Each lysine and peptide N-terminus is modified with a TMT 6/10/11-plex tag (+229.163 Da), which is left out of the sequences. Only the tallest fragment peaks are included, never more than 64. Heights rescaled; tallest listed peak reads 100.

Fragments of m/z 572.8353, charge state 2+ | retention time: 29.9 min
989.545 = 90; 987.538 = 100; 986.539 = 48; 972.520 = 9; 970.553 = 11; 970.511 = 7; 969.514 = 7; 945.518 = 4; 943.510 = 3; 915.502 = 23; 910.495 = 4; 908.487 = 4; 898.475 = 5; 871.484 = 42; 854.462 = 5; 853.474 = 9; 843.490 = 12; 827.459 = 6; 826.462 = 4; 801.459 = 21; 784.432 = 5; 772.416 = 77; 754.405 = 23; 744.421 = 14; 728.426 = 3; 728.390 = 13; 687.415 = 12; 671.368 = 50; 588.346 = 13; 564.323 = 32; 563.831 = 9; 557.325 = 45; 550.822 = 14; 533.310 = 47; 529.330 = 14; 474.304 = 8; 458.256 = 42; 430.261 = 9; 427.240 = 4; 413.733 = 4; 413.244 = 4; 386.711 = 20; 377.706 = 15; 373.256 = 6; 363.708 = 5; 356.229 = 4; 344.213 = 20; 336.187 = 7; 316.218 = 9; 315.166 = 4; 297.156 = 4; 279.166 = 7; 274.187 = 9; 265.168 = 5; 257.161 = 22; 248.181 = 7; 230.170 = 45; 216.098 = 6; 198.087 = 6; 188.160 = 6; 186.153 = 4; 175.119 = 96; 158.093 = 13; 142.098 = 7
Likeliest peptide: NNVNTVVR, probability 0.99
Modifications: only the fixed ones; Formula: C45[13C]4H86N15[15N]O15; Precursor error: -0.2 ppm; Species: Drosophila melanogaster; Neutral mass: 1143.656 Da; Residues whose order the peaks leave open: none
Ions assigned:
  158.093 y1-NH3
  175.119 y1
  198.087 int. NT-H2O
  216.098 int. NT
  230.170 cleaved tag
  257.161 y2-NH3
  274.187 y2
  297.156 int. VNT-H2O
  315.166 int. VNT
  316.218 a1
  344.213 b1
  356.229 y3-NH3
  373.256 y3
  430.261 a2
  458.256 b2
  474.304 y4
  529.330 a3
  557.325 b3
  563.831 prec-H2O++
  564.323 prec-NH3++
  588.346 y5
  671.368 b4
  687.415 y6
  744.421 a5
  754.405 b5-H2O
  772.416 b5
  784.432 y7-NH3
  801.459 y7
  843.490 a6
  853.474 b6-H2O
  854.462 b6-NH3
  871.484 b6
  970.553 b7

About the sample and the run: Sample origin: Drosophila melanogaster. Experimental condition: run type: fraction series; strain: w1118; material: thorax (skeletal muscle), male; mixed conditions: age 1 week and 8 weeks; fraction: 10. Protease for the digest: trypsin. Acquisition details: instrument Orbitrap Fusion, fragmentation HCD.